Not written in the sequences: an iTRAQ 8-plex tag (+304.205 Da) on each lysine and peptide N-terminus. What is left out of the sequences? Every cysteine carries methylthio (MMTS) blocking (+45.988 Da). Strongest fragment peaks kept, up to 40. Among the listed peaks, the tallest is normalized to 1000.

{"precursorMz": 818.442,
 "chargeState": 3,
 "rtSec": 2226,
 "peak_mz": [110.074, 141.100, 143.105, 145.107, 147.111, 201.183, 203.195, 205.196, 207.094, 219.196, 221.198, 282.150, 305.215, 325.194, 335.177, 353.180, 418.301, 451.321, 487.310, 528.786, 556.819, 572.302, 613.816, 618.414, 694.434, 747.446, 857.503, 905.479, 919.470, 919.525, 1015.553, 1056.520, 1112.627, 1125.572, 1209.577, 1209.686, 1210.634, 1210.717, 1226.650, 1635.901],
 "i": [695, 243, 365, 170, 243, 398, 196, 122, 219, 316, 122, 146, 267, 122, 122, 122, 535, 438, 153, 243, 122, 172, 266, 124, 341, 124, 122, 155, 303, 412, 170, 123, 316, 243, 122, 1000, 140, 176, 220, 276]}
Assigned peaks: y9 at 1209.686, imm. H at 110.074, b1 at 418.301, y1 at 451.321, y4 at 694.434, y8 at 1112.627, intact tag at 305.215, b9-H2O++ at 613.816, b7++ at 528.786, b8-H2O at 1125.572, b9-H2O at 1226.650, b8++ at 572.302, y7 at 1015.553, b2-H2O at 487.310, b4 at 747.446, b3 at 618.414, y5 at 857.503, int(PPSA) at 353.180, y8++ at 556.819
Ranking: {"LSLEGDHSTPPSAYGSVK": "99%"}
Modified residues: only the fixed ones
Elemental formula: C94[13C]14H173N27[15N]2O35
Share of listed intensity explained: 56%
Bonds covered: 11 of 17
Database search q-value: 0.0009
Precursor neutral mass: 2452.304 Da
Order not fixed by the main ion series: S2-L3, G5-H7, S12-A13, G15-V17

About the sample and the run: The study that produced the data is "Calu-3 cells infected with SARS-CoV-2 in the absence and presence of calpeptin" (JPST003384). The sample analysed here came from Homo sapiens. Sample details: strain: Calu-3; material: cells. Digest: trypsin. Acquired on TripleTOF 5600.